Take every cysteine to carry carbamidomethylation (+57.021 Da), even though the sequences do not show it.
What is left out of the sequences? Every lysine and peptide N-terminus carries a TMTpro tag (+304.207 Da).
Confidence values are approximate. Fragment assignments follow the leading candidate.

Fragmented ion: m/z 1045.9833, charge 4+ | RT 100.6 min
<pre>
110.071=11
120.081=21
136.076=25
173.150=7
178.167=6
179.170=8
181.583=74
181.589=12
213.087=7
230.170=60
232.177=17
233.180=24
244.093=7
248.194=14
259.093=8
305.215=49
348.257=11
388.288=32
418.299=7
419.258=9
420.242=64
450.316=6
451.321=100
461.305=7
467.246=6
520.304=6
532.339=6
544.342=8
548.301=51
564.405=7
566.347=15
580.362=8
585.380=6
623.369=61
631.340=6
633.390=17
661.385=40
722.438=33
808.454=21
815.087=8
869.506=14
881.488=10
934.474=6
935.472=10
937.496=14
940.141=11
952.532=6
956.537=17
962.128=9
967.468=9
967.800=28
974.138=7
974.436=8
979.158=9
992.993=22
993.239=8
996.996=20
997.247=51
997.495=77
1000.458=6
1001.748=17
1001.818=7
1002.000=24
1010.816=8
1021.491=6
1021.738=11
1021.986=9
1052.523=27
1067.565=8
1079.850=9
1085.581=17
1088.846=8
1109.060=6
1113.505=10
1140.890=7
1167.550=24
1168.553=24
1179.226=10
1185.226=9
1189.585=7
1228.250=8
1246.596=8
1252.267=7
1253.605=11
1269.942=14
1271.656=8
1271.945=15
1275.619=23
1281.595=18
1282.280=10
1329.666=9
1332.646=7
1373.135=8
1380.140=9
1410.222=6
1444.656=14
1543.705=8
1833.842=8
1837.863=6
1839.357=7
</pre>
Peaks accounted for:
y1 451.321
y2 566.347
y3 623.369
y4 722.438
y5 869.506
y6 956.537
y7 1085.581
b1 420.242
b2 548.301
b3 661.385
b4 808.454
b5 937.496
b6 1052.523
b7 1167.550
b8 1281.595
b9 1444.656
y7-H2O 1067.565
a2 520.304
a3 633.390
a8 1253.605
p-H3PO4 4+ 1021.491
imm(F) 120.081
imm(Y) 136.076
cleaved tag 305.215
p-H3PO4 4+ isotope 1021.738
p-H3PO4 4+ 2nd isotope 1021.986
b7 isotope 1168.553
Putative IDs:
  DQIFEDDNYVS[+79.9663]EREES[+79.9663]KQDESFVGDK [highly likely]
Precursor error: +0.5 ppm | Matched intensity: 43% | Species: Plasmodium falciparum | Order not fixed by the main ion series: V10-D19

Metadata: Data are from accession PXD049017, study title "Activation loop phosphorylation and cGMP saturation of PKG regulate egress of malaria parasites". Source species: Plasmodium falciparum 3D7. Experimental condition: strain: 3D7; material: schizonts; treatment: compound 2 for 2 h then washout for 15 min; extract: phosphopeptides (SMOAC TiO2 and Fe-NTA), high pH reversed-phase fraction; tmt mix: PKG-GFP control, pkg T695A and pkg T695E lines (rapamycin treated), 3 biological x 2 technical replicates; fraction: 4. Protease: trypsin. Spectra were recorded on Orbitrap Eclipse using HCD fragmentation.